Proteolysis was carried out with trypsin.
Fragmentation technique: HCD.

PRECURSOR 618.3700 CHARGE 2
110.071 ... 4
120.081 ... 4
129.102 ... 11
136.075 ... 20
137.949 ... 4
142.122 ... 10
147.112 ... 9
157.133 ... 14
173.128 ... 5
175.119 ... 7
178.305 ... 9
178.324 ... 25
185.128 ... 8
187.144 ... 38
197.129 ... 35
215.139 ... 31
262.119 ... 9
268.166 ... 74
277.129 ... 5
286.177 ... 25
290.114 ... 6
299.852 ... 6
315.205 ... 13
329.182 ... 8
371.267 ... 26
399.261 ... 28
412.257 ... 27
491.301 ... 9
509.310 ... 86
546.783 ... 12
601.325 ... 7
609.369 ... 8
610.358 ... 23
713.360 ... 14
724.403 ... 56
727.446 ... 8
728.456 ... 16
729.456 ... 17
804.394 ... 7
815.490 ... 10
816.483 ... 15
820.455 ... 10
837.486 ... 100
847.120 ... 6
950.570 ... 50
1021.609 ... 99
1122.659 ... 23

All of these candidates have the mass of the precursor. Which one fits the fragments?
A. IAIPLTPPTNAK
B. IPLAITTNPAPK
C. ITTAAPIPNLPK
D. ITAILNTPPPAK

Answer: D

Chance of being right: 99%
Matched peaks:
y1: 147.112
y3: 315.205
y4: 412.257
y5: 509.310
y6: 610.358
y7: 724.403
y8: 837.486
y9: 950.570
y10: 1021.609
y11: 1122.659
b2: 215.139
b3: 286.177
b4: 399.261
y1-H2O: 129.102
y8-NH3: 820.455
b2-H2O: 197.129
b3-H2O: 268.166
a2: 187.144
a4: 371.267
precursor-H2O++: 609.369
internal AI-CO: 157.133
internal AI: 185.128
internal LNT: 329.182